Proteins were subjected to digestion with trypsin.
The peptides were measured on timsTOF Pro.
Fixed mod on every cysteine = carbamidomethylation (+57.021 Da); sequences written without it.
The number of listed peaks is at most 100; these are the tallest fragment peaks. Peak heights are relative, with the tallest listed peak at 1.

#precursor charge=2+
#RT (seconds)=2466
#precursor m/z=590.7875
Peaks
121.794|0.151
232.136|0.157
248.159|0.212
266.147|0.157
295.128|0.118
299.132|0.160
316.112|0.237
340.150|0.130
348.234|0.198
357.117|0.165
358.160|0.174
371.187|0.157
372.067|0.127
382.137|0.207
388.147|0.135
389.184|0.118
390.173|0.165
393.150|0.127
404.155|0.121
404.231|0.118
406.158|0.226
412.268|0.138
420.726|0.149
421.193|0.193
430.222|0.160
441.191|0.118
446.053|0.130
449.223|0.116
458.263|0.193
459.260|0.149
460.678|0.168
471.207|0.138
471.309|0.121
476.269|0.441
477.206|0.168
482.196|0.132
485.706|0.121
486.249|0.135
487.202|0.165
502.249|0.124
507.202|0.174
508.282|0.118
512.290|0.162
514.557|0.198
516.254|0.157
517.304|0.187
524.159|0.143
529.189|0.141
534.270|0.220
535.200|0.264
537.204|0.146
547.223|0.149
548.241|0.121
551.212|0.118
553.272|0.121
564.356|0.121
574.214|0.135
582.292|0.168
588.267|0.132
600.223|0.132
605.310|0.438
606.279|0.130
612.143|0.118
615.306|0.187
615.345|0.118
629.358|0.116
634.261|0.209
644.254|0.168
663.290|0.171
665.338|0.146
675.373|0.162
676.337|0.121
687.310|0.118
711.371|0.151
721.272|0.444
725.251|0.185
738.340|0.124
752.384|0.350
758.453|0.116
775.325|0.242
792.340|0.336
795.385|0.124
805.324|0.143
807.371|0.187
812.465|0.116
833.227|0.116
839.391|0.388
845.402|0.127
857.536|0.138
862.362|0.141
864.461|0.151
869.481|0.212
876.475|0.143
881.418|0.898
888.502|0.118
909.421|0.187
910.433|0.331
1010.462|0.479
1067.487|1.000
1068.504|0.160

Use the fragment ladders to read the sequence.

The neutral mass of the precursor (m/z 590.7875, 2+) is 1179.560 Da.

Reading the y ions from the C-terminus, with water plus a proton (19.018) as the start:
y2 248.159: +229.141 = possibly K + T
y4 476.269: +228.110 = possibly D + L/I, or E + V, or M + P
y5 605.310: +129.041 = E
y6 752.384: +147.074 = F
y7 881.418: +129.034 = E
y8 1010.462: +129.044 = E
y9 1067.487: +57.025 = G
Difference between MH+ and the last y ion: 113.08 = L/I

So far the sequence reads LGEEFE(228.110 Da)(229.141 Da), with masses in place of the unread parts. Each L may be isoleucine.

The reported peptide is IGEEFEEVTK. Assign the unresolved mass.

228.110 Da is EV, whose residues add up to 228.111.
229.141 Da is TK, whose residues add up to 229.143.
Total: 1179.566 Da calculated, 1179.560 Da from the precursor.

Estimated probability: 99%
Explained peaks: 1067.487 -> y9, 881.418 -> y7, 1010.462 -> y8, 476.269 -> y4, 605.310 -> y5, 752.384 -> y6, 535.200 -> int EEFE, 316.112 -> int GEE, 406.158 -> int EEF, 248.159 -> y2, 458.263 -> y4-H2O, 358.160 -> int EEV, 388.147 -> int EEF-H2O, 340.150 -> int EEV-H2O